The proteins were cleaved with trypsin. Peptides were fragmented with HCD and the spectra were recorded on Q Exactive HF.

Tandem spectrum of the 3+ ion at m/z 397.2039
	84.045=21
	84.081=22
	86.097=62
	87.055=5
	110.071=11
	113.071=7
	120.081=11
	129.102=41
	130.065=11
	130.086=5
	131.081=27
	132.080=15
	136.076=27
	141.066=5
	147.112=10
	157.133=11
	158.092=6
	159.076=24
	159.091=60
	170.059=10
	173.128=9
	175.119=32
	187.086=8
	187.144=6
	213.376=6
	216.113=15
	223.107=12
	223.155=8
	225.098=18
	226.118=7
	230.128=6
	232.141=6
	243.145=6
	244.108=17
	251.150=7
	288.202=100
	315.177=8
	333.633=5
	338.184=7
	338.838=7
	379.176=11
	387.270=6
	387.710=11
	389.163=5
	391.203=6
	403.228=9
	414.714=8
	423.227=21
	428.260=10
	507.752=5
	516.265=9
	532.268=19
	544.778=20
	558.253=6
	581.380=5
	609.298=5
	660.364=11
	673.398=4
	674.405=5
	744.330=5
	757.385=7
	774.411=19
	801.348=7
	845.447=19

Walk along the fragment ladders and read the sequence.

A neutral mass of 1188.590 Da follows from the precursor at m/z 397.2039 with charge 3+.

y ladder, starting at 19.018 for water plus a proton, read from the C-terminus:
y1 175.119: +156.101 = R
y2 288.202: +113.083 = L/I
y3 403.228: +115.026 = D
y4 532.268: +129.040 = E
y5 660.364: +128.096 = K
y6 774.411: +114.047 = N
y7 845.447: +71.036 = A
The whole peptide (MH+) lies 344.15 above the last y ion, matching an open gap

Result: (344.15 Da)ANKEDLR, incomplete where a mass is shown. Any L could be I.

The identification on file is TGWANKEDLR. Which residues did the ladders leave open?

TGW accounts for the 344.15 gap (calc. 344.148).
Its calculated mass is 1188.589 Da, and the precursor gives 1188.590.

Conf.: very high
Assigned peaks:
Imm-E-H2O 84.045
Imm-K-NH3 84.081
Imm-L/I 86.097
Imm-N 87.055
a2 131.081
b2-H2O 141.066
y1-NH3 158.092
b2 159.076
Imm-W 159.091
y1 175.119
internal GW-CO 216.113
internal NK 243.145
internal GW 244.108
y2 288.202
y6++ 387.710
precursor-H2O+++ 391.203
y3 403.228
y7-NH3++ 414.714
y7++ 423.227
y8-NH3++ 507.752
y8++ 516.265
y4 532.268
y9++ 544.778
y5 660.364
y6-NH3 757.385
y6 774.411
y7 845.447